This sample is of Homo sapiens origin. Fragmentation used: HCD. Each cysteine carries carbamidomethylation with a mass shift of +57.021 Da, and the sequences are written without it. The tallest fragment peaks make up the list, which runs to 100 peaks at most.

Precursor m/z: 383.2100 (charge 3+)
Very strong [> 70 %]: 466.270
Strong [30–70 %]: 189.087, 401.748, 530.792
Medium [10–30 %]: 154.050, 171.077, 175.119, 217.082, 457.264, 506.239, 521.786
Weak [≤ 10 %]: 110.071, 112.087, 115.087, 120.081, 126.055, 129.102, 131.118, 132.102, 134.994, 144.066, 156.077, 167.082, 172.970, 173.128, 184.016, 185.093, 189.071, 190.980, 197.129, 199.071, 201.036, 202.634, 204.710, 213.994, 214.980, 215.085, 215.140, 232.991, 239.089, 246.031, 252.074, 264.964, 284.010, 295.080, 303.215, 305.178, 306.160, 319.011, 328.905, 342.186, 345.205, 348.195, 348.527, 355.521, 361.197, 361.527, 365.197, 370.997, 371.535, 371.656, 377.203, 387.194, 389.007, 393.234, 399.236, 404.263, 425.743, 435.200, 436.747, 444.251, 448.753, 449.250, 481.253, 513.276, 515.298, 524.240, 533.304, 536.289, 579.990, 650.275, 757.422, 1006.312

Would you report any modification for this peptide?
No, nothing to report.

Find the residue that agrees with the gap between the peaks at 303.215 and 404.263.
The gap equals 101.048 and corresponds to threonine (T), which has a residue mass of 101.048.

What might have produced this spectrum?
SEELRETKR
Est. probability: 0.90

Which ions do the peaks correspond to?
466.27: y7++, 530.79: y8++, 189.09: a2, 401.75: y6++, 457.26: y7-H2O++, 175.12: y1, 521.79: y8-H2O++, 217.08: b2, 345.21: y5++, 202.63: y3++, 533.30: y4, 404.26: y3, 377.20: precursor-H2O+++, 393.23: y6-NH3++, 399.24: ELR internal, 515.30: y4-H2O, 303.22: y2, 112.09: imm R-NH3, 199.07: b2-H2O

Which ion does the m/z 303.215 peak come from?
The signal at m/z 303.215 corresponds to y2, namely the last 2 residues (KR), charge 1+.